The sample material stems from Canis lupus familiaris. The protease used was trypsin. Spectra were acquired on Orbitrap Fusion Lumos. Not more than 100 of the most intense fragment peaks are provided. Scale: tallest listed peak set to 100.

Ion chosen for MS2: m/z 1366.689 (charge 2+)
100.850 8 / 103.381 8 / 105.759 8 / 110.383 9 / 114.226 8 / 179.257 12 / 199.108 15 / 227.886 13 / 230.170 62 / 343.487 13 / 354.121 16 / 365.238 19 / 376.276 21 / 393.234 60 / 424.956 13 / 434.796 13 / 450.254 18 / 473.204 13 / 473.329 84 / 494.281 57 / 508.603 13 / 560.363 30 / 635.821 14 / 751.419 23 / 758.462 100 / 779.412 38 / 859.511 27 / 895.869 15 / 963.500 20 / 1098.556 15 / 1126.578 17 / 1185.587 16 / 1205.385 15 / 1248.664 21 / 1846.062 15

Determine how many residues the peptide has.
Its length is 21 residues.

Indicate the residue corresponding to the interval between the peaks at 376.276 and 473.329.
The gap comes to 97.053. The residue that fits is proline (P), residue mass 97.053.

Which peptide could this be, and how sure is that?
[TMT6plex]-YTPTSPSYSPSSPEYTPTSPK[TMT6plex], 0.99

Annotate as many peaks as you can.
199.108 (TP internal), 230.170 (intact tag), 365.238 (a1), 376.276 (y1), 393.234 (b1), 473.329 (y2), 494.281 (b2), 560.363 (y3), 751.419 (a5), 758.462 (y5), 779.412 (b5), 859.511 (y6), 963.500 (b7), 1248.664 (y9)